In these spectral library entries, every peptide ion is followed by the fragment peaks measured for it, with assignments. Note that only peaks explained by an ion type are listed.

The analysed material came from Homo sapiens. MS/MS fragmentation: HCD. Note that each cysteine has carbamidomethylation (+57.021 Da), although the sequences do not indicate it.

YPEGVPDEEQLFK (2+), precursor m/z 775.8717
120.081=7% imm. F
129.103=7% y1-18
130.086=2% y1-17
136.076=13% imm. Y
147.113=6% y1
187.072=2% internal EG
199.108=5% internal PE-28
227.102=12% internal PE
233.128=14% a2
261.123=13% b2
284.123=13% internal PEG
294.181=10% y2
342.130=2% internal PDE
383.193=24% internal PEGV
390.167=8% b3
407.266=1% y3
447.187=9% b4
471.173=5% internal PDEE
503.245=5% y8^2+
518.261=36% a5
535.325=2% y4
546.256=22% b5
599.229=8% internal PDEEQ
694.341=17% y12^2+
712.311=8% internal PDEEQL
793.414=7% y6
908.435=2% y7
987.474=2% y8-18
1005.488=100% y8
1104.556=3% y9
1161.581=14% y10
1290.624=10% y11
1387.663=2% y12
Estimated confidence: 0.99